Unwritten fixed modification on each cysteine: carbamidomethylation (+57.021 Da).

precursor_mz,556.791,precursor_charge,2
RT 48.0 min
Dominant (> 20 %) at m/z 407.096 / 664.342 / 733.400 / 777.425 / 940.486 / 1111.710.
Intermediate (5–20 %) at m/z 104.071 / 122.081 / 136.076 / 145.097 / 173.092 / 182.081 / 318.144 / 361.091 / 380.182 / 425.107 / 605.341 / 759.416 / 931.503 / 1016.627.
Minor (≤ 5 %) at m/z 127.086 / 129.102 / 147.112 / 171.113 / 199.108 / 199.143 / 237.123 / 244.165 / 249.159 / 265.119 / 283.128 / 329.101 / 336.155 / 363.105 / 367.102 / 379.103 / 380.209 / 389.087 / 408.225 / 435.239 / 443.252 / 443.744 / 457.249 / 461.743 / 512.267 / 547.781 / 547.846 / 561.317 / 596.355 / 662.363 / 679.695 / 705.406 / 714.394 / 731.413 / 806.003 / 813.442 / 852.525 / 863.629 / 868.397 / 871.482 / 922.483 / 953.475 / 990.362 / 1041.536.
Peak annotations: 182.08 [y1]; 283.13 [y2]; 380.18 [y3]; 664.34 [y5]; 777.43 [y6]; 940.49 [y7]; 1041.54 [y8]; 173.09 [b2]; 336.16 [b3]; 605.34 [b5]; 733.40 [b6]; 931.50 [b8]; 265.12 [y2-H2O]; 759.42 [y6-H2O]; 380.21 [y6-H2O 2+]; 922.48 [y7-H2O]; 461.74 [y7-H2O 2+]; 512.27 [y8-H2O 2+]; 318.14 [b3-H2O]; 457.25 [b8-H2O 2+]; 145.10 [a2]; 705.41 [a6]; 547.78 [p-H2O 2+]; 171.11 [int(PT-CO)]; 199.11 [int(PT)]; 561.32 [int(YLRQ)]; 136.08 [Y immonium]
Proposed sequence: ATYLRQPTY, 99%
Modifications: none
Calculated monoisotopic mass: 1111.5662 Da
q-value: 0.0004
Precursor neutral mass: 1111.567 Da

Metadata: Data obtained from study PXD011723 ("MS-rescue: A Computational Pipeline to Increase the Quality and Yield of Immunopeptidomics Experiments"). Sample species: Homo sapiens. Experimental condition: strain: Jurkat; material: cells; health: T-cell acute lymphoblastic leukemia; treatment: lysis with sodium deoxycholate; dose: 0.25% (w/v); extract: HLA class I immunoprecipitation (W6/32); fraction: pooled odd fractions. The workflow contained no protease digestion step. The peptides were measured on Orbitrap Fusion Lumos.